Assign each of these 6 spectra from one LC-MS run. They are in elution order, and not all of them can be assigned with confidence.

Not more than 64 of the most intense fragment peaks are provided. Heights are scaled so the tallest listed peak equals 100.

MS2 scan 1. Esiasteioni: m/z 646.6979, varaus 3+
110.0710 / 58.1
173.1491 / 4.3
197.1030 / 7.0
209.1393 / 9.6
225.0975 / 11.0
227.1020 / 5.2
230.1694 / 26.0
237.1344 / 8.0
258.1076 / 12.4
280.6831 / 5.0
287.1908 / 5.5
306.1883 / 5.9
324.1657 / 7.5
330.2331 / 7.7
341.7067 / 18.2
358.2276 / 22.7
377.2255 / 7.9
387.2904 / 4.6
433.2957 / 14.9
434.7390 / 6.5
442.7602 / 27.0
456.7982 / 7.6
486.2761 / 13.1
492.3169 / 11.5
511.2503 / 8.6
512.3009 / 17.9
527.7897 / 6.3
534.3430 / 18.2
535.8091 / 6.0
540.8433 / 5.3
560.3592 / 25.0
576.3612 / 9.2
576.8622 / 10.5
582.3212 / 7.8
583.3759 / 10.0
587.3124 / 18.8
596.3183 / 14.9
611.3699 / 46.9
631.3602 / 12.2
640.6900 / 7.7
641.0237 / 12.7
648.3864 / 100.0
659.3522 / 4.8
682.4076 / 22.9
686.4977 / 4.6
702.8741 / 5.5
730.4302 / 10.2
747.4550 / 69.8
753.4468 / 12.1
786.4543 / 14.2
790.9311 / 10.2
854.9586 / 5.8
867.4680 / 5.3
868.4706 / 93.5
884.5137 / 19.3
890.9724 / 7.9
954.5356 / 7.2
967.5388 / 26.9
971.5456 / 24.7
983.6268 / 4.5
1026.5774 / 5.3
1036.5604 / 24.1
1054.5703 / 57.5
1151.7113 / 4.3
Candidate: no reliable match
Observed mass: 1937.072 Da

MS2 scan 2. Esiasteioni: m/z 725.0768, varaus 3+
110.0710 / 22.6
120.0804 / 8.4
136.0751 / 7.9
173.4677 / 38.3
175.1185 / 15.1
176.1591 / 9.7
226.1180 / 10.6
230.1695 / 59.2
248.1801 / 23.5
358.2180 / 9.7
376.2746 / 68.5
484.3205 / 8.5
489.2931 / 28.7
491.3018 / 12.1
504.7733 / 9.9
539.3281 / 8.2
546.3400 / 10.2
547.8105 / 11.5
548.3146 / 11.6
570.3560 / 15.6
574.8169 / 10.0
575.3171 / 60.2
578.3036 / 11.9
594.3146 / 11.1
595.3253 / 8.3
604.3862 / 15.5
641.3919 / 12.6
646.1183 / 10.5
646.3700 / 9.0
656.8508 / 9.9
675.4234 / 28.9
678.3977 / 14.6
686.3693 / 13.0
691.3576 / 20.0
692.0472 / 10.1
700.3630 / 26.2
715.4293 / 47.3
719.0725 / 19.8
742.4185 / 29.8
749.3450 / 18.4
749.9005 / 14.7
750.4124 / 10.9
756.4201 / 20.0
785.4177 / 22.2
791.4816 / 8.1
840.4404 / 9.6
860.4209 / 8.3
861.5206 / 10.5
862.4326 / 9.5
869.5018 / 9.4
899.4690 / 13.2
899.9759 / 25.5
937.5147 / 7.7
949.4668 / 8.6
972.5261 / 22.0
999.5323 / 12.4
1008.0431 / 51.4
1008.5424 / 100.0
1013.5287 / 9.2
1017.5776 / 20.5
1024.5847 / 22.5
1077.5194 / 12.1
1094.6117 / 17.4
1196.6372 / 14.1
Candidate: (tmt)-AFK(tmt)D(cam)GDYSVALDK(tmt)
Est. probability: 70%
Observed mass: 2172.209 Da
Peak labels: 120.0804 [imm. F], 136.0751 [imm. Y], 230.1695 [intact tag], 376.2746 [y1], 489.2931 [b4²⁺], 491.3018 [y2], 575.3171 [b6²⁺], 604.3862 [y3], 656.8508 [b7²⁺], 675.4234 [y4], 691.3576 [b8-H2O²⁺], 700.3630 [b8²⁺], 719.0725 [parent-H2O³⁺], 749.9005 [b9²⁺], 785.4177 [b10²⁺], 861.5206 [y6], 899.4690 [b12²⁺], 899.9759 [b12²⁺ 13C], 1017.5776 [b5-NH3], 1024.5847 [y7], 1196.6372 [y9]

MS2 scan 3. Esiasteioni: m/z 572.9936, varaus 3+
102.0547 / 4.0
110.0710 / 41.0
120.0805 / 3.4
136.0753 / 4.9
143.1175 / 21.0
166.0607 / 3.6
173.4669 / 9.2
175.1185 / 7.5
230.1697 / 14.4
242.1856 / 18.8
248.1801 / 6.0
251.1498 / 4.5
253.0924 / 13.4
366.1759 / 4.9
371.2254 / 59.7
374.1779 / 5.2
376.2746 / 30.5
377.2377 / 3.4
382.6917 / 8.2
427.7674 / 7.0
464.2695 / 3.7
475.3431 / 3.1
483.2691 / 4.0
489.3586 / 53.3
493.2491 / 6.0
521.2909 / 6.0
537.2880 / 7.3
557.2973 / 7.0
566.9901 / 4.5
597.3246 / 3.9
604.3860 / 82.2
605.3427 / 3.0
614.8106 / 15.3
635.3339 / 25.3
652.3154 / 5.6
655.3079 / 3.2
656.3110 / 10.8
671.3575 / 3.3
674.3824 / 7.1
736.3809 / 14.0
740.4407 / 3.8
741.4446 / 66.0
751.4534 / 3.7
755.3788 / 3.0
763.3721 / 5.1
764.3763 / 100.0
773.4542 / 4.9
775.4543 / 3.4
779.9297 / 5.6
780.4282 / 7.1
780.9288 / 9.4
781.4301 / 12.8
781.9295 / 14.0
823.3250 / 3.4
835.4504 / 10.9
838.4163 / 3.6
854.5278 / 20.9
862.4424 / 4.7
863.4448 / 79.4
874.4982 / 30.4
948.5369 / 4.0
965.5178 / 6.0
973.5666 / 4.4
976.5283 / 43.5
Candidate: (tmt)-FSGNEVIHDLK(tmt)
Est. probability: 99%
Modified residues: a TMT 6/10/11-plex tag on the N-terminus and a TMT 6/10/11-plex tag on K11
Formula: C72[13C]8H127N17[15N]2O22
Calculated mass: 1715.9612 Da
Matched intensity: 73%
Observed mass: 1715.959 Da
Peak labels: 102.0547 [imm. E], 110.0710 [imm. H], 120.0805 [imm. F], 230.1697 [intact tag], 251.1498 [int. IH], 253.0924 [int. HD], 366.1759 [int. IHD], 371.2254 [y4²⁺], 376.2746 [y1], 377.2377 [b1], 427.7674 [y5²⁺], 464.2695 [b2], 489.3586 [y2], 521.2909 [b3], 557.2973 [b8²⁺], 566.9901 [parent-H2O³⁺], 604.3860 [y3], 614.8106 [b9²⁺], 635.3339 [b4], 671.3575 [b10²⁺], 736.3809 [a5], 741.4446 [y4], 764.3763 [b5], 835.4504 [a6], 854.5278 [y5], 863.4448 [b6], 948.5369 [a7], 976.5283 [b7]

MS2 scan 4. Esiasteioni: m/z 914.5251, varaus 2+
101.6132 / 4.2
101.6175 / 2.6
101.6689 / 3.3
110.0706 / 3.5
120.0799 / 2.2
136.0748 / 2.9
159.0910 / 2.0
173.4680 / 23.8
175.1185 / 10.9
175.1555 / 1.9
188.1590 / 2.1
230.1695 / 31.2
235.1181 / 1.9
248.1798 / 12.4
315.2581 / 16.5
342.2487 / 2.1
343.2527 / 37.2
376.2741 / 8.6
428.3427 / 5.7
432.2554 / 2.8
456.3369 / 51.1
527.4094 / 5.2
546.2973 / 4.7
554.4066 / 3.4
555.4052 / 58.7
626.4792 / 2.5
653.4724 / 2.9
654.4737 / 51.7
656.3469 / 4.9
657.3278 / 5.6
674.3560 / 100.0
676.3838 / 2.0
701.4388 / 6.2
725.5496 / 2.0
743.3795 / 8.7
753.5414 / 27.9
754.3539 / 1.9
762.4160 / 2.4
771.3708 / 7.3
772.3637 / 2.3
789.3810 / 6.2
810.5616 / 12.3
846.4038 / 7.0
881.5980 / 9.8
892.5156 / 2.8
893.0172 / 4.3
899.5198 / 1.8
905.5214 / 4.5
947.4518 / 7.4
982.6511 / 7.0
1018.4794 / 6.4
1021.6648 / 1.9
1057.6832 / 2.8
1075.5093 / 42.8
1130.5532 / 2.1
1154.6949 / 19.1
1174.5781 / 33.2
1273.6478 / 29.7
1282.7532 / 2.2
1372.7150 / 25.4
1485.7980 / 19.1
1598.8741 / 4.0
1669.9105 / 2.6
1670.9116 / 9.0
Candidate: (tmt)-LIVVVGATGN(deam)QGGSVAR
Est. probability: 99%
Modified residues: a TMT 6/10/11-plex tag on the N-terminus and deamidation on N10
Formula: C76[13C]4H139N22[15N]O25
Calculated mass: 1827.0417 Da
Matched intensity: 84%
Observed mass: 1827.036 Da
Peak labels: 175.1185 [y1], 230.1695 [intact tag], 315.2581 [a1], 343.2527 [b1], 428.3427 [a2], 432.2554 [y4], 456.3369 [b2], 527.4094 [a3], 546.2973 [y6], 555.4052 [b3], 626.4792 [a4], 654.4737 [b4], 656.3469 [y7-H2O], 657.3278 [y7-NH3], 674.3560 [y7], 725.5496 [a5], 753.5414 [b5], 771.3708 [y8-H2O], 772.3637 [y8-NH3], 789.3810 [y8], 810.5616 [b6], 846.4038 [y9], 881.5980 [b7], 905.5214 [parent-H2O²⁺], 947.4518 [y10], 982.6511 [b8], 1018.4794 [y11], 1021.6648 [b9-H2O], 1075.5093 [y12], 1154.6949 [b10], 1174.5781 [y13], 1273.6478 [y14], 1282.7532 [b11], 1372.7150 [y15], 1485.7980 [y16]

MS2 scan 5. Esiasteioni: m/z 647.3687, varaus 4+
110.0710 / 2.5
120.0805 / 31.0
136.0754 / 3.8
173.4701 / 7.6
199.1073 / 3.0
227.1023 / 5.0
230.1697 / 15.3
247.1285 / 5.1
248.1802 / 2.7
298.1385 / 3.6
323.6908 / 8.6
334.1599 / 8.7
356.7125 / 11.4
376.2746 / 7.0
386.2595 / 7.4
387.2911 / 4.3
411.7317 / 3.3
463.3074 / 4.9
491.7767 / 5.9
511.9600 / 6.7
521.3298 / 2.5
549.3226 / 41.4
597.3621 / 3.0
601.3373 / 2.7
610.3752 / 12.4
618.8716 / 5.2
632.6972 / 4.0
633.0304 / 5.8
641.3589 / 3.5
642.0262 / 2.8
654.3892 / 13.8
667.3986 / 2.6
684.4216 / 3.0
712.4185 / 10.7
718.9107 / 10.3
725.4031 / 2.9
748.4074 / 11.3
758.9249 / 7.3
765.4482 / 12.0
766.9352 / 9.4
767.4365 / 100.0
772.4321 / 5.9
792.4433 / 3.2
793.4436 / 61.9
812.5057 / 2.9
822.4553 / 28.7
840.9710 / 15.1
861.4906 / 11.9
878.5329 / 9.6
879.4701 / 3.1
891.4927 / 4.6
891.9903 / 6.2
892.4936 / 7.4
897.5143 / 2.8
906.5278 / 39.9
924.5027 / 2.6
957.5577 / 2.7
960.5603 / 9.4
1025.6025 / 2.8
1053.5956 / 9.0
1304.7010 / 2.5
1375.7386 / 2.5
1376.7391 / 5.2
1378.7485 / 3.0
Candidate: (tmt)-GVYPFLFPE(cam)AK(tmt)PDFSK(tmt)
Est. probability: 50%
Competing matches: (tmt)-GVYPFLFPEAK(tmt)PD(cam)FSK(tmt) (5%)
Observed mass: 2585.446 Da
Peak labels (best match): 120.0805 [imm. F], 136.0754 [imm. Y], 230.1697 [intact tag], 376.2746 [y1], 386.2595 [b2], 411.7317 [y5²⁺], 463.3074 [y2], 511.9600 [y9³⁺], 521.3298 [a3], 549.3226 [b3], 610.3752 [y3], 712.4185 [int. PE(cam)AK(tmt)], 718.9107 [y8²⁺], 725.4031 [y4], 758.9249 [y9-NH3²⁺], 765.4482 [a5], 767.4365 [y9²⁺], 793.4436 [b5], 822.4553 [y5], 840.9710 [y10²⁺], 878.5329 [a6], 897.5143 [y11²⁺], 906.5278 [b6], 924.5027 [int. PE(cam)AK(tmt)PD], 1025.6025 [a7], 1053.5956 [b7]

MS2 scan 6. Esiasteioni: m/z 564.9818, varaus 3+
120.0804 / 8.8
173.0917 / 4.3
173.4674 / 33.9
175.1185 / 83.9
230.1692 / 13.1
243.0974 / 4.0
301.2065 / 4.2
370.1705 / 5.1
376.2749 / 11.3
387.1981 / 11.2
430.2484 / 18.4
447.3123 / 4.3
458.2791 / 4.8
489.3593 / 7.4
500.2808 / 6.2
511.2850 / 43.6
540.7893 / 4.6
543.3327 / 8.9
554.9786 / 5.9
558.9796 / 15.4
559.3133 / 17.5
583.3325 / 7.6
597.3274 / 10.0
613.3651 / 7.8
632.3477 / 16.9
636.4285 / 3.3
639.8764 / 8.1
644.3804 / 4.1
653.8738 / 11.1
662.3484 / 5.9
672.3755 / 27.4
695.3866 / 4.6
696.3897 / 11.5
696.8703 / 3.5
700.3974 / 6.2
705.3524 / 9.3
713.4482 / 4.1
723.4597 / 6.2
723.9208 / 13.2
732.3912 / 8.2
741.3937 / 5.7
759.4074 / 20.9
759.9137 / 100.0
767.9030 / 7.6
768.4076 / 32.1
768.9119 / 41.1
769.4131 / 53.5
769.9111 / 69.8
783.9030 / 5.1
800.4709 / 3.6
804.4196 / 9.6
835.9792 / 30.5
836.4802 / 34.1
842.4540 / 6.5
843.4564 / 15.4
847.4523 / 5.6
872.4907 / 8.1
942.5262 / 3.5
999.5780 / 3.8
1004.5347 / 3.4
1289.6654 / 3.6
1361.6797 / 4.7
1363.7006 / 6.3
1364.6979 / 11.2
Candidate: no reliable match
Observed mass: 1691.924 Da

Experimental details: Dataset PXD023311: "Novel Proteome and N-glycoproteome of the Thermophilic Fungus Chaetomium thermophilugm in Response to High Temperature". Taxon: Thermochaetoides thermophila. Recorded for this sample: strain: CGMCC 3.17990; material: mycelium; medium: CCM medium; time: 3 days growth; temperature: 30, 50 and 55 °C mixed in one TMT set; fraction: 2. Digestion of the proteins employed trypsin. MS2 spectra: HCD, acquired on Q Exactive Plus.